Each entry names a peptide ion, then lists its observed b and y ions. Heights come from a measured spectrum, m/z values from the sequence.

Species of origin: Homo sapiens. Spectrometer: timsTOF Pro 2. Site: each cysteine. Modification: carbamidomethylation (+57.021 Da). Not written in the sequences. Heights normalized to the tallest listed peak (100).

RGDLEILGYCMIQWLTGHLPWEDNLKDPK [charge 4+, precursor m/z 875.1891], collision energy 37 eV
244.166,100 (y2)
342.687,31 (b6++)
399.229,19 (b7++)
427.740,40 (b8++)
442.241,27 (b4)
487.287,38 (y4)
509.272,56 (b9++)
571.283,53 (b5)
572.785,45 (y9++)
589.287,50 (b10++)
600.372,30 (y5)
621.312,55 (y10++)
654.807,24 (b11++)
677.854,24 (y11++)
684.367,68 (b6)
711.349,24 (b12++)
714.414,35 (y6)
746.383,39 (y12++)
774.894,21 (y13++)
775.379,50 (b13++)
797.452,75 (b7)
825.418,18 (y14++)
829.441,44 (y7)
854.473,45 (b8)
868.418,60 (b14++)
881.960,32 (y15++)
924.960,69 (b15++)
958.484,41 (y8)
974.999,45 (y16++)
975.484,26 (b16++)
1017.536,17 (b9)
1039.029,27 (y17++)
1072.524,20 (b18++)
1095.571,40 (y18++)
1129.066,42 (b19++)
1161.091,40 (y19++)
1177.567,19 (b10)
1177.593,31 (b20++)
1241.106,25 (y20++)
1241.616,19 (y10)
1308.608,27 (b11)
1322.638,19 (y21++)
1351.149,17 (y22++)
1354.700,9 (y11)
1407.691,10 (y23++)
1421.692,9 (b12)
1449.689,8 (b24++)
1549.750,8 (b13)

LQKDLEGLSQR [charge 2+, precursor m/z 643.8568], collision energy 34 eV
390.210,61 (y3)
485.272,56 (b4)
503.294,82 (y4)
560.315,100 (y5)
689.358,95 (y6)
802.442,61 (y7)
917.469,58 (y8)
1045.564,21 (y9)
1173.622,35 (y10)

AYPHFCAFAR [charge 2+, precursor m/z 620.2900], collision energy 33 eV
235.108,39 (b2)
393.224,75 (y3)
464.262,100 (y4)
624.292,93 (y5)
771.361,84 (y6)
908.420,95 (y7)
1005.472,55 (y8)

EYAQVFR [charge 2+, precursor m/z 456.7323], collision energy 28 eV
322.187,64 (y2)
421.256,72 (y3)
549.314,70 (y4)
620.352,100 (y5)
783.415,23 (y6)

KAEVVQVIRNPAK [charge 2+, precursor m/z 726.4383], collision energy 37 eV
315.203,15 (y3)
329.182,100 (b3)
428.250,63 (b4)
527.319,79 (b5)
585.347,66 (y5)
655.377,34 (b6)
698.431,15 (y6)
754.446,59 (b7)
797.499,66 (y7)
925.558,76 (y8)
1023.631,18 (b9)
1024.626,60 (y9)
1123.695,34 (y10)
1137.674,56 (b10)
1234.727,32 (b11)
1252.737,18 (y11)
1323.774,66 (y12)

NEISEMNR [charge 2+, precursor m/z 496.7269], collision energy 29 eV
244.093,100 (b2)
289.162,12 (y2)
357.177,7 (b3)
420.202,28 (y3)
549.245,26 (y4)
636.277,95 (y5)
749.361,32 (y6)
878.404,11 (y7)

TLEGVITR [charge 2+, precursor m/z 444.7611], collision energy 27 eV
276.167,58 (y2)
389.251,44 (y3)
488.319,43 (y4)
545.341,39 (y5)
674.383,100 (y6)
714.403,30 (b7)
787.467,53 (y7)

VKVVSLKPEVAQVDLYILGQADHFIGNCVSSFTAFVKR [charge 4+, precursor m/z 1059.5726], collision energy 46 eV
626.424,48 (b6)
639.893,83 (b12++)
721.436,44 (y6)
803.482,48 (b15++)
866.946,73 (y15++)
1028.507,100 (y18++)
1141.636,21 (y10)
1177.589,23 (y21++)
1429.718,65 (y25++)
1547.823,23 (b28++)

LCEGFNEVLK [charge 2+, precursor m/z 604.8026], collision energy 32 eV
488.308,72 (y4)
602.351,28 (y5)
806.441,100 (y7)
935.483,61 (y8)
949.408,81 (b8)
1095.514,31 (y9)